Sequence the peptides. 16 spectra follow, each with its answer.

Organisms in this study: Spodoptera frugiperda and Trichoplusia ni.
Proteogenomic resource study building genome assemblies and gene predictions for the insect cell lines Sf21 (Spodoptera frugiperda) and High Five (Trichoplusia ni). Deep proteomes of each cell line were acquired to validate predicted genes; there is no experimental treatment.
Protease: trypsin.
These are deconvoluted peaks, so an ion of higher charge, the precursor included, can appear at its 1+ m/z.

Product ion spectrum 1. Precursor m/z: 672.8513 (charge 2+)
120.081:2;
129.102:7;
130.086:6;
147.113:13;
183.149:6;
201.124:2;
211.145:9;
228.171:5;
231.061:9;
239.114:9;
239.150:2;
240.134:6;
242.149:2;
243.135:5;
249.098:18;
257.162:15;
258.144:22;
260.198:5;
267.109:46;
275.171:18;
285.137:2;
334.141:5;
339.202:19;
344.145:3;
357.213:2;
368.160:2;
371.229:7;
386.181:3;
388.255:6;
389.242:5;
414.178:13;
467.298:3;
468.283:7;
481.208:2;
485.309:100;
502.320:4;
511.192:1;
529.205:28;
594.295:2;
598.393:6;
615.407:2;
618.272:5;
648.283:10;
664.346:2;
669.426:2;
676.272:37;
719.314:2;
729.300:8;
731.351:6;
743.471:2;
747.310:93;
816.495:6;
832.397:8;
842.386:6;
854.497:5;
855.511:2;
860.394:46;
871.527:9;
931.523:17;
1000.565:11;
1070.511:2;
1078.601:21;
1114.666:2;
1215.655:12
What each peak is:
ion	m/z
y1	147.113
y2	275.171
y3	388.255
y4	485.309
y5	598.393
y6	669.426
y7	816.495
y8	931.523
y9	1078.601
y10	1215.655
b2	267.109
b3	414.178
b4	529.205
b5	676.272
b6	747.310
b7	860.394
y1-H2O	129.102
y1-NH3	130.086
y2-H2O	257.162
y2-NH3	258.144
y3-NH3	371.229
y4-H2O	467.298
y4-NH3	468.283
b2-H2O	249.098
b4-H2O	511.192
b6-H2O	729.300
b7-H2O	842.386
a2	239.114
a3	386.181
a6	719.314
a7	832.397
int(IP-CO)	183.149
int(IP)	211.145
int(LQ)	242.149
int(HF)	285.137
int(DFA)	334.141
int(PLQ)	339.202
int(FDFA)	481.208
imm F	120.081
Sequence: [Acetyl]-SHFDFAIPLQK
Certainty: confident
Modified residues: acetylation on the N-terminus; Explained intensity: 86%

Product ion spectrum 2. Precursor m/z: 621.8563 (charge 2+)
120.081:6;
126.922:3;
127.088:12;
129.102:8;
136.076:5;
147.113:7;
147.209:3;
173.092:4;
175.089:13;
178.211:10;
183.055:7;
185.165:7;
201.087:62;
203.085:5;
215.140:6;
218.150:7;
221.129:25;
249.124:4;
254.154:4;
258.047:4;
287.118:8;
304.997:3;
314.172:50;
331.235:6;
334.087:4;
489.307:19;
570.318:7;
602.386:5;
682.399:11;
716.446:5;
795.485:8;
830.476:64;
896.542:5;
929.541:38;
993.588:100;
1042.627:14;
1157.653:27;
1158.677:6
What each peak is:
ion	m/z
y1	147.113
y8	830.476
y9	929.541
y10	1042.627
b2	201.087
b3	314.172
y1-H2O	129.102
a2	173.092
Sequence: EALVGQNLAVTK
Certainty: fairly confident
Modified residues: none; Explained intensity: 43%

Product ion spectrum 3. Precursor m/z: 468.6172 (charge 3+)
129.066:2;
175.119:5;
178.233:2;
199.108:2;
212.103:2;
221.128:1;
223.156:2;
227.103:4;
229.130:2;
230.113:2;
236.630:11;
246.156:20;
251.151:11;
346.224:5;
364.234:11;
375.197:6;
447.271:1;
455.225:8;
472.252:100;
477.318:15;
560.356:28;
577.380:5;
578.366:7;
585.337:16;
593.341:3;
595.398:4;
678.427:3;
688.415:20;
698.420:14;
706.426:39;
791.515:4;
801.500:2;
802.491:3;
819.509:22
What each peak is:
ion	m/z
y1	175.119
y2	246.156
y3	375.197
y4	472.252
y4++	236.630
y5	585.337
y6	698.420
b2	251.151
b3	364.234
b4	477.318
b5	578.366
b6	706.426
b7	819.509
y2-NH3	229.130
y4-NH3	455.225
b3-H2O	346.224
b5-H2O	560.356
b6-H2O	688.415
b7-H2O	801.500
a2	223.156
a6	678.427
a7	791.515
int(PE-CO)	199.108
int(TQ-H2O)	212.103
int(PE)	227.103
int(TQ)	230.113
Sequence: HLLLTQLLPEAR
Certainty: confident
Modified residues: none; Explained intensity: 95%

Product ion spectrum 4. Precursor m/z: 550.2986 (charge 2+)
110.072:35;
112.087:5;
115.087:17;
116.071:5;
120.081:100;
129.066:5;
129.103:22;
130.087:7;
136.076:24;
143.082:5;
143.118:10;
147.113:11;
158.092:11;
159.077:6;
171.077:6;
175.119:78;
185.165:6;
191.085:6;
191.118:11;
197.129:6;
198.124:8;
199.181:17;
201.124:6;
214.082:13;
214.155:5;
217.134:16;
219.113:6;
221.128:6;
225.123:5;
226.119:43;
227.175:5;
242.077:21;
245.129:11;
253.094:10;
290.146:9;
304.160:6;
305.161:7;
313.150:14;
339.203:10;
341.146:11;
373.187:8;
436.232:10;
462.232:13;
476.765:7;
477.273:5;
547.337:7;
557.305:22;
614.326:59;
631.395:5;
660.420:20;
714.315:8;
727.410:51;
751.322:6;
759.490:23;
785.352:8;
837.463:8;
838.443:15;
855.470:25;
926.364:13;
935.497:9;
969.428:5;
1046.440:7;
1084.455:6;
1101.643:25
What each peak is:
ion	m/z
y1	175.119
y2	290.146
y5	557.305
y6	614.326
y7	727.410
y8	855.470
y9++	476.765
b2	245.129
b3	373.187
y1-NH3	158.092
y8-H2O	837.463
y8-NH3	838.443
y9-NH3	935.497
a2	217.134
int(PQ-CO)	198.124
int(PQ)	226.119
int(PQL)	339.203
imm R-NH3	112.087
imm F	120.081
Sequence: FPQLGPAVDR
Certainty: confident
Modified residues: none; Explained intensity: 51%

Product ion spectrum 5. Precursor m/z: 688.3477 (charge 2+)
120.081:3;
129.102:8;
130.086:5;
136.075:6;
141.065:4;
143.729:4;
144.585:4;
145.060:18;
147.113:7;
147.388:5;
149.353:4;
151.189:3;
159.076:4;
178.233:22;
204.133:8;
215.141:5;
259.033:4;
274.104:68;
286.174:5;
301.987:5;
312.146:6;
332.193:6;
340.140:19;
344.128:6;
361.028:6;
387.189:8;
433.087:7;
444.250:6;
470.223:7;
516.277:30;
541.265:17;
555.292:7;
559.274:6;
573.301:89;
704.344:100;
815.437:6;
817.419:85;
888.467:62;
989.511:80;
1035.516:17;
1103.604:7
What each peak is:
ion	m/z
y1	147.113
y2	204.133
y4	332.193
y6	516.277
y7	573.301
y8	704.344
y9	817.419
y10	888.467
y11	989.511
b2	145.060
b3	274.104
b4	387.189
b6	559.274
y1-H2O	129.102
y1-NH3	130.086
y7-H2O	555.292
b5-H2O	470.223
b6-H2O	541.265
int(LT)	215.141
int(LTA)	286.174
Sequence: SGELTAIMGPSGAGK
Certainty: confident
Modified residues: none; Explained intensity: 81%

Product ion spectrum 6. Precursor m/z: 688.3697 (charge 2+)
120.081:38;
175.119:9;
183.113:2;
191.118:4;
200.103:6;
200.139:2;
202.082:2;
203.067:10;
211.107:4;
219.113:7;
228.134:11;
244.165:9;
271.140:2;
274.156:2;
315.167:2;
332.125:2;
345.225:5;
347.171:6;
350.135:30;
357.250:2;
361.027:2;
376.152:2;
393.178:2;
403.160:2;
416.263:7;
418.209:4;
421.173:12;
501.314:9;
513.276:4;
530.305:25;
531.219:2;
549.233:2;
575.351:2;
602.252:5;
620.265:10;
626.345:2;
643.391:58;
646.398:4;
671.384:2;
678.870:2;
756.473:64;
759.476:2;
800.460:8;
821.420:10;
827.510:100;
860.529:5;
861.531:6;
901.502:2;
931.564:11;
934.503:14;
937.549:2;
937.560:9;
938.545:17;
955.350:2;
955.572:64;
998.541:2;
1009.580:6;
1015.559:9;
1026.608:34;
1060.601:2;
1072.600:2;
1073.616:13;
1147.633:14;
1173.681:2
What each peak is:
ion	m/z
y1	175.119
y3	345.225
y4	416.263
y5	530.305
y6	643.391
y7	756.473
y8	827.510
y9	955.572
y10	1026.608
y11	1173.681
b2	203.067
b3	350.135
b4	421.173
b5	549.233
b6	620.265
y5-NH3	513.276
y9-NH3	938.545
y10-NH3	1009.580
b3-H2O	332.125
b4-H2O	403.160
b5-H2O	531.219
b6-H2O	602.252
a4	393.178
int(FA-CO)	191.118
int(AQ)	200.103
int(LN-CO)	200.139
int(FA)	219.113
int(LN)	228.134
int(AQA)	271.140
int(FAQ)	347.171
int(FAQA)	418.209
imm F	120.081
Sequence: SDFAQAILNAGLR
Certainty: confident
Modified residues: none; Explained intensity: 78%

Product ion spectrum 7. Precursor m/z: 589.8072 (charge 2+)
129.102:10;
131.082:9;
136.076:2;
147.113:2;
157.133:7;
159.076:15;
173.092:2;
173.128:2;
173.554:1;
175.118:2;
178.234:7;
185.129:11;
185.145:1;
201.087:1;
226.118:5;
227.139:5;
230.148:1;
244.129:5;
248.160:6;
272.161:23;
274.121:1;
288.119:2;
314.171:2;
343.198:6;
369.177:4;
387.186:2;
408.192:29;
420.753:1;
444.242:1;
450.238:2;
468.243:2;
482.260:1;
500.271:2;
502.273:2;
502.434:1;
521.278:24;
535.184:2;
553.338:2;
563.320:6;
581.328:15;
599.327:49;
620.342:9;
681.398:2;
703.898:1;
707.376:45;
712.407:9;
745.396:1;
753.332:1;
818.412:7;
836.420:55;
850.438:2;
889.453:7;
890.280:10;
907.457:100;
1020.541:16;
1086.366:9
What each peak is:
ion	m/z
y1	147.113
y2	248.160
y3	408.192
y4	521.278
y5	620.342
y6	707.376
y7	836.420
y8	907.457
y9	1020.541
b2	159.076
b3	272.161
b4	343.198
y1-H2O	129.102
y2-H2O	230.148
y7-H2O	818.412
y8-H2O	889.453
a2	131.082
int(AI-CO)	157.133
int(AE-CO)	173.092
int(AI)	185.129
int(AE)	201.087
int(IC[Carbamidomethyl])	274.121
int(AES)	288.119
int(IAE)	314.171
int(AESV)	387.186
Sequence: SAIAESVIC[Carbamidomethyl]TK
Certainty: confident
Modified residues: carbamidomethylation on C9; Explained intensity: 72%

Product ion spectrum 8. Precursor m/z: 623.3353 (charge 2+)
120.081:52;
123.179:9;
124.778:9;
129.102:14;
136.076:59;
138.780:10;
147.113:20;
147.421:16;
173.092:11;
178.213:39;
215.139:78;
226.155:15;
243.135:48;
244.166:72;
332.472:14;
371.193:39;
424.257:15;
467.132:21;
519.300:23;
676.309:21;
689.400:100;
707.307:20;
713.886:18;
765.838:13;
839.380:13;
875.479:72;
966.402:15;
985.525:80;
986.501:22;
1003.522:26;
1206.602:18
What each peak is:
ion	m/z
y1	147.113
y2	244.166
y6	689.400
y7	875.479
b2	243.135
b3	371.193
y1-H2O	129.102
y2-H2O	226.155
y8-NH3	986.501
a2	215.139
imm F	120.081
Sequence: LEQWGLFQPK
Certainty: confident
Modified residues: none; Explained intensity: 54%

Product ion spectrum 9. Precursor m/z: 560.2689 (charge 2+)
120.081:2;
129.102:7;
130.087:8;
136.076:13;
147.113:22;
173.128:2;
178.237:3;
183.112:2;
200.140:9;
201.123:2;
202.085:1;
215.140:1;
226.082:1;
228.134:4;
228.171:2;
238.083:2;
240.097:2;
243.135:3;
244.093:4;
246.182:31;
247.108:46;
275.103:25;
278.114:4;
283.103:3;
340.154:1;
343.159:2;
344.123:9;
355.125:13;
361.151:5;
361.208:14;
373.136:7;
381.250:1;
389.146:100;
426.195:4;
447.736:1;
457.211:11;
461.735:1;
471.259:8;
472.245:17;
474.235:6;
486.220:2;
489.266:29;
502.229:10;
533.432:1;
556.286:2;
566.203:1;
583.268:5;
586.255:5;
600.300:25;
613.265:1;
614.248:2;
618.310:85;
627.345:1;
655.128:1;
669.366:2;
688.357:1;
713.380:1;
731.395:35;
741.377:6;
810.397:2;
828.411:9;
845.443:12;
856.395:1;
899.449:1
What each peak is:
ion	m/z
y1	147.113
y2	246.182
y3	361.208
y4	489.266
y5	618.310
y6	731.395
y7	845.443
b2	275.103
b3	389.146
b4	502.229
y1-H2O	129.102
y1-NH3	130.087
y2-H2O	228.171
y4-H2O	471.259
y4-NH3	472.245
y5-H2O	600.300
y6-H2O	713.380
y7-NH3	828.411
b5-H2O	613.265
b5-NH3	614.248
a2	247.108
a3	361.151
a4	474.235
int(NL-CO)	200.140
int(LE-CO)	215.140
int(NL)	228.134
int(LE)	243.135
int(QD)	244.093
int(YN)	278.114
int(QDV)	343.159
int(EQD-H2O)	355.125
int(EQD)	373.136
int(LEQD)	486.220
imm Y	136.076
Sequence: [Gln->pyro-Glu]-QYNLEQDVK
Certainty: confident
Modified residues: cyclisation to pyroglutamate on the N-terminus; Explained intensity: 88%

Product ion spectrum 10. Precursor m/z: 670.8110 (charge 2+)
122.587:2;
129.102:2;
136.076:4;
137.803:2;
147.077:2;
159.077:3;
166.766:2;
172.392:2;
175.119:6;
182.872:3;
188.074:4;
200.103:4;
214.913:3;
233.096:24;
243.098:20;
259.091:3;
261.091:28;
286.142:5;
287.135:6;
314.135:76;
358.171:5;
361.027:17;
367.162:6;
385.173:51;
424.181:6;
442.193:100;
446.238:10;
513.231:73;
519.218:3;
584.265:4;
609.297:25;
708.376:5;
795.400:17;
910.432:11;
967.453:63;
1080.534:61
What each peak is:
ion	m/z
y1	175.119
y4	446.238
y5	609.297
y6	708.376
y7	795.400
y8	910.432
y9	967.453
y10	1080.534
b2	261.091
y2-NH3	287.135
y3-NH3	358.171
a2	233.096
int(LGD)	286.142
imm Y	136.076
Sequence: MELGDSVYAAER
Certainty: confident
Modified residues: none; Explained intensity: 41%

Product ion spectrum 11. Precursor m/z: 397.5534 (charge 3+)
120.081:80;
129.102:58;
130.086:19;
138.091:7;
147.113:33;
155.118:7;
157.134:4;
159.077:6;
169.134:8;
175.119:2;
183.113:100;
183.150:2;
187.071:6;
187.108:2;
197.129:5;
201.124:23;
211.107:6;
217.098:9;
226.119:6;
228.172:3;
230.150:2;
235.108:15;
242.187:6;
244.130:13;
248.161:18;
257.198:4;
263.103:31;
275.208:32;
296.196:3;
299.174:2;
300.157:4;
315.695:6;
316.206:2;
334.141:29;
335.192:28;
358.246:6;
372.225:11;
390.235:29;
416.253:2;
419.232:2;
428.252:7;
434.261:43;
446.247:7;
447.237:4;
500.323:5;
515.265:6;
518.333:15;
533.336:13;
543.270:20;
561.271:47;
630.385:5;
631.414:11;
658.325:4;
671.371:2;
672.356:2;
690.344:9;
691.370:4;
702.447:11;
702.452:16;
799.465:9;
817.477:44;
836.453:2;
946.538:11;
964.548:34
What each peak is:
ion	m/z
y1	147.113
y2	248.161
y3	335.192
y4	434.261
y5	533.336
y6	630.385
y6++	315.695
b2	228.172
b4	446.247
b5	561.271
b6	658.325
y1-H2O	129.102
y1-NH3	130.086
y2-H2O	230.150
y4-H2O	416.253
int(PVV)	296.196
Sequence: KVSMDPVVSTK
Certainty: confident
Modified residues: none; Explained intensity: 30%

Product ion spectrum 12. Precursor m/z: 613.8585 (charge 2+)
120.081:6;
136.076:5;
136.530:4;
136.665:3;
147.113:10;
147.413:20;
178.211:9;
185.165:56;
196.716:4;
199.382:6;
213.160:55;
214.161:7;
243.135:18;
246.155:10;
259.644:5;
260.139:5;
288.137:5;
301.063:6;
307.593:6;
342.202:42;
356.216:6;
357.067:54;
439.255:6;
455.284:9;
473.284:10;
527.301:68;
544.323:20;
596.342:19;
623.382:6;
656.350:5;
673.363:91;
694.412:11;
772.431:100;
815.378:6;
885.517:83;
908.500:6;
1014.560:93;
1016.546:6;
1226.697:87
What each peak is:
ion	m/z
y2	246.155
y4	473.284
y5	544.323
y6	673.363
y7	772.431
y8	885.517
y9	1014.560
b2	213.160
b3	342.202
b4	455.284
y5-NH3	527.301
a2	185.165
int(LE)	243.135
int(LEL)	356.216
b2 iso1	214.161
Sequence: VLELVEALNAR
Certainty: confident
Modified residues: none; Explained intensity: 69%

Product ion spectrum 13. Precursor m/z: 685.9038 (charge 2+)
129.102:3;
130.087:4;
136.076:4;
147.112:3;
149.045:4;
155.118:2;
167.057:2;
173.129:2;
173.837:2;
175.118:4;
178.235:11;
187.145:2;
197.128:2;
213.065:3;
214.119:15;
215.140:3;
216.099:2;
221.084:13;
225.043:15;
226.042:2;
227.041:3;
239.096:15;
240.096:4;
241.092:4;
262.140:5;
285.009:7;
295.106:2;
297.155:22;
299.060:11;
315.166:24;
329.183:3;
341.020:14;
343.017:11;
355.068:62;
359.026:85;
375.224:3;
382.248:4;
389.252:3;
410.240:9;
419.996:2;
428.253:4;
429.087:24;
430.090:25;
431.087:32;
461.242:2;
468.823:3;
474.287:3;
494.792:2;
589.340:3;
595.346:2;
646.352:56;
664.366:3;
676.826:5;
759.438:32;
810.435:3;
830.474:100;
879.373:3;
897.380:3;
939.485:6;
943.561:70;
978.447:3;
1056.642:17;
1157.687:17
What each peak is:
ion	m/z
y1	175.118
y3	389.252
y6	646.352
y7	759.438
y8	830.474
y9	943.561
y10	1056.642
y11	1157.687
b2	214.119
b3	315.166
b4	428.253
b3-H2O	297.155
b4-H2O	410.240
b6-NH3	595.346
int(TL-CO)	187.145
int(TL-H2O)	197.128
int(TL)	215.140
int(NT)	216.099
int(NTL)	329.183
Sequence: VNTLIALGAETIR
Certainty: confident
Modified residues: none; Explained intensity: 48%

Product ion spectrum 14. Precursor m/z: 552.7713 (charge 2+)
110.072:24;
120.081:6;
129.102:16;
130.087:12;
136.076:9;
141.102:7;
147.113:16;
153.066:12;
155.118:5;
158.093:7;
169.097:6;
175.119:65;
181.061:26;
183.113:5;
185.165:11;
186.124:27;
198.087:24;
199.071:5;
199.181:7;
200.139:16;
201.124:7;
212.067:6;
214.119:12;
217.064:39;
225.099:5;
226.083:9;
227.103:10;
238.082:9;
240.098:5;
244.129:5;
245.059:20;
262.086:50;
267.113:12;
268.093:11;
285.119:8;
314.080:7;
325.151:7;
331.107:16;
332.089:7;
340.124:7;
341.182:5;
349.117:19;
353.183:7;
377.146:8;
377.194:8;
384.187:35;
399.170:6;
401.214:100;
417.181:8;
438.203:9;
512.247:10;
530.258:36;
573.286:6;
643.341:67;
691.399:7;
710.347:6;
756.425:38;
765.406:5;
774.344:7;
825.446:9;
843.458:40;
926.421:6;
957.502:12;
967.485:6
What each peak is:
ion	m/z
y1	175.119
y3	401.214
y4	530.258
y5	643.341
y6	756.425
y7	843.458
y8	957.502
b2	262.086
b3	349.117
y1-NH3	158.093
y3-NH3	384.187
y4-H2O	512.247
y7-H2O	825.446
b2-CH4SO	198.087
b2-NH3	245.059
b3-CH4SO	285.119
b3-H2O	331.107
b3-NH3	332.089
int(SL-H2O)	183.113
int(SL)	201.124
int(EP)	227.103
Sequence: M[Oxidation]NSLLEPER
Certainty: confident
Modified residues: oxidation on M1; Explained intensity: 57%

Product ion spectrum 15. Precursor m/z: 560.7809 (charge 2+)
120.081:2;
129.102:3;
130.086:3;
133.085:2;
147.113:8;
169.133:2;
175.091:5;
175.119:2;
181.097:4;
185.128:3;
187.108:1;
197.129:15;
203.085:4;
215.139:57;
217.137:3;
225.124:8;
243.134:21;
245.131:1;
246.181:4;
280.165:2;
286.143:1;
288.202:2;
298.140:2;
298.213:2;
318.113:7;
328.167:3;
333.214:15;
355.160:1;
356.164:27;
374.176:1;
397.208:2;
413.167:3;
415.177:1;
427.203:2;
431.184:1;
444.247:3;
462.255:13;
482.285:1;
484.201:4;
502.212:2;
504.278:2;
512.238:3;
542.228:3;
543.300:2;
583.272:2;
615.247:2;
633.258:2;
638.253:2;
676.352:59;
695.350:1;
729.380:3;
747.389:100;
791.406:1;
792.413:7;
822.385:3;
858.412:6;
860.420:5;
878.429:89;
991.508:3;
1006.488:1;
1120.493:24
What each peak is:
ion	m/z
y1	147.113
y2	246.181
y3	333.214
y4	462.255
y6	676.352
y7	747.389
y8	878.429
y9	991.508
b2	243.134
b3	374.176
y1-H2O	129.102
y1-NH3	130.086
y4-H2O	444.247
y7-H2O	729.380
y8-H2O	860.420
b2-H2O	225.124
b3-H2O	356.164
b4-H2O	427.203
b5-H2O	542.228
a2	215.139
int(MA-CO)	175.091
int(SV)	187.108
int(MA)	203.085
int(LM-CO)	217.137
int(LM)	245.131
int(MAD)	318.113
Sequence: ELMADVESVK
Certainty: confident
Modified residues: none; Explained intensity: 79%

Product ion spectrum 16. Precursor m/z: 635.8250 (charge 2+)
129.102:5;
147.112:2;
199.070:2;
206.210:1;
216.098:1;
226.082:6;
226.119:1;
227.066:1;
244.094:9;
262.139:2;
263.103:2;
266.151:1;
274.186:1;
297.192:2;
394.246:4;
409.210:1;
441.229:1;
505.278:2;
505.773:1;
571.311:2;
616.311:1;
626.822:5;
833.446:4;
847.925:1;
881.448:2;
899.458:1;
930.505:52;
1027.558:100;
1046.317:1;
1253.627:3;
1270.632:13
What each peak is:
ion	m/z
y1	147.112
y2	262.139
y3	409.210
y7	833.446
y8	930.505
y9	1027.558
y10++	571.311
b2	244.094
y1-H2O	129.102
y5-H2O	616.311
y9-H2O++	505.278
y9-NH3++	505.773
b2-H2O	226.082
b2-NH3	227.066
a2	216.098
precursor-H2O++	626.822
int(PQ)	226.119
int(FD)	263.103
int(PPA)	266.151
int(PAK)	297.192
int(PPAK)	394.246
Sequence: ENPPAKPQFDK
Certainty: confident
Modified residues: none; Explained intensity: 88%